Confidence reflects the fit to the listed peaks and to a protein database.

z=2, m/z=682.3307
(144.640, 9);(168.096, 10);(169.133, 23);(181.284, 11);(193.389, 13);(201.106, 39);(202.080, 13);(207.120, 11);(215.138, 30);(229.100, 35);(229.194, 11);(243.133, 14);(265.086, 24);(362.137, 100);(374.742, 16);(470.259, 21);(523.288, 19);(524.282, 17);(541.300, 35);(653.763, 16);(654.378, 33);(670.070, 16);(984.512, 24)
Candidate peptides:
- ELLNALFSNPMD	99%
Chemical formula: C60H94N14O20S; Theoretical neutral mass: 1362.6490 Da; Bond coverage: 6 of 11; Species: Homo sapiens
Assignments:
(144.640, 9) (?);(168.096, 10) (?);(169.133, 23) (?);(181.284, 11) (?);(193.389, 13) (?);(201.106, 39) (internal-PM-CO);(202.080, 13) (internal-SN);(207.120, 11) (?);(215.138, 30) (a2);(229.100, 35) (internal-PM);(229.194, 11) (?);(243.133, 14) (b2);(265.086, 24) (y2);(362.137, 100) (y3);(374.742, 16) (?);(470.259, 21) (b4);(523.288, 19) (b5-H2O);(524.282, 17) (?);(541.300, 35) (b5);(653.763, 16) (?);(654.378, 33) (b6);(670.070, 16) (?);(984.512, 24) (b9-H2O)

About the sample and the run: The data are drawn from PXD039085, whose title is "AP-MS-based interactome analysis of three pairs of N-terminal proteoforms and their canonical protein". organism=Homo sapiens. Conditions of this sample: strain: HEK293T; material: cells (anti-FLAG pull-down from lysate); treatment: bait PAIP1-FLAG canonical (full-length). The digesting enzyme was trypsin. MS/MS on Q Exactive HF, fragmentation by HCD.